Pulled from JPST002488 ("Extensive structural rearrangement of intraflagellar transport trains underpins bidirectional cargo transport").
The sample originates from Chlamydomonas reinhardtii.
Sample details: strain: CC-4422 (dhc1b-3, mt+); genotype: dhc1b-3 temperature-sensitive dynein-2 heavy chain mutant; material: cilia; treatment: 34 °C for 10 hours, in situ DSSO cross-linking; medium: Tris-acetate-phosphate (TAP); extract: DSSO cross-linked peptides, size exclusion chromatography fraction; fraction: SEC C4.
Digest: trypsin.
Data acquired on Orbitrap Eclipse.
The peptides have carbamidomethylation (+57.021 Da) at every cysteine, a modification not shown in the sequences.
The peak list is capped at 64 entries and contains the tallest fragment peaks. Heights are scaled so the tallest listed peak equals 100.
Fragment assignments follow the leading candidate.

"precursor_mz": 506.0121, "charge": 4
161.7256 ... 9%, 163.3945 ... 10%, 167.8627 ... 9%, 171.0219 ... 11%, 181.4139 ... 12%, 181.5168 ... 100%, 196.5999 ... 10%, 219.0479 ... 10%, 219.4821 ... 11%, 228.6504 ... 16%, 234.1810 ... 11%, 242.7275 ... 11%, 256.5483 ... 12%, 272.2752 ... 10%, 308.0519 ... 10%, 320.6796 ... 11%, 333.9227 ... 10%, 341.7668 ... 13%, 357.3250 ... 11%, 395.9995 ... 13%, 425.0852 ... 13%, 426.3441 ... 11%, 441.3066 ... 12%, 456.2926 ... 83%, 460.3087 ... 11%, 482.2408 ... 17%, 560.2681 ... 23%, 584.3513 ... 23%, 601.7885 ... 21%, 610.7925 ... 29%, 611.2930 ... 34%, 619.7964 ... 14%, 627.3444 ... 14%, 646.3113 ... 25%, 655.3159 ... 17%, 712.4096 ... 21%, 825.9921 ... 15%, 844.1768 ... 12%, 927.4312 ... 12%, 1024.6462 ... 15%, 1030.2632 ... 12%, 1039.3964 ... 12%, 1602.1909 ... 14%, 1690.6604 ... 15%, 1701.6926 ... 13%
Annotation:
456.2926 y4
228.6504 y4(2+)
584.3513 y5 +Q
712.4096 y6 +Q
482.2408 b10(2+)
619.7964 b13(2+) +SST
655.3159 b14(2+) +A
560.2681 b12-H2O(2+)
610.7925 b13-H2O(2+)
646.3113 b14-H2O(2+)
611.2930 b13-H2O(2+) iso1
Peptide call: SHSQRPAAGASSTAQQPLAR (confidence 90%)
PTMs: none; Molecular formula: C82H137N31O29; Calculated monoisotopic mass: 2020.0198 Da; Mass error: -0.3 ppm; Matched intensity: 38%; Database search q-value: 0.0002; Protein: Serine protease (CHLRE_06g267750v5, A0A2K3DN45); Protein's organism: Chlamydomonas reinhardtii; Order not fixed by the main ion series: S1-A10, S11-T13, P17-R20